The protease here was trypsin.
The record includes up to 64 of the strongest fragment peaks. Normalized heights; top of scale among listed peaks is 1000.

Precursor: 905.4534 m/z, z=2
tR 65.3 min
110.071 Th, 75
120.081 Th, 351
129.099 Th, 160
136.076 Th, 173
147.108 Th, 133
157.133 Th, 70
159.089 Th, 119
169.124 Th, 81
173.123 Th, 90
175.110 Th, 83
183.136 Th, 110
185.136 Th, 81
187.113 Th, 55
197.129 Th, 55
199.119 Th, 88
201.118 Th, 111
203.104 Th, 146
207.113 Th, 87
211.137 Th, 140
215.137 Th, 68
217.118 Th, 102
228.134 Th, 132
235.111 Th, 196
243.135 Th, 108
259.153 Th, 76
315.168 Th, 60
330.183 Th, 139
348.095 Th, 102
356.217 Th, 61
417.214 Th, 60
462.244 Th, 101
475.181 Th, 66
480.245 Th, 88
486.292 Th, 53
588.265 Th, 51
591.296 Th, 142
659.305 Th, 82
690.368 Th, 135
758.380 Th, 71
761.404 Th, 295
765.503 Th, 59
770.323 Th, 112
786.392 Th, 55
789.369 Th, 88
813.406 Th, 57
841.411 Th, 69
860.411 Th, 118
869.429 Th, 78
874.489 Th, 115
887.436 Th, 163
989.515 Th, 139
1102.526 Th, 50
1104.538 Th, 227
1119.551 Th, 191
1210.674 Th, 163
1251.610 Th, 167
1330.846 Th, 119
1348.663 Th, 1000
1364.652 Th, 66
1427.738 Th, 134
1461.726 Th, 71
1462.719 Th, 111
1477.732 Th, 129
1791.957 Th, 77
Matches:
#1 FSINPFDDIAVEESVK: very strong
Precursor mass error: +5.0 ppm
Share of listed intensity explained: 43%
Neutral mass: 1808.892 Da
Peak annotations: y5 (591.296), y6 (690.368), y7 (761.404), y8 (874.489), y9 (989.515), y10 (1104.538), y11 (1251.610), y13 (1462.719), b2 (235.111), b12 (1348.663), b3-H2O (330.183), b10-H2O (1102.526), a2 (207.113), SIN internal (315.168), PFDD internal (475.181), PFDDI internal (588.265), PFDDIA internal (659.305), Imm-F (120.081)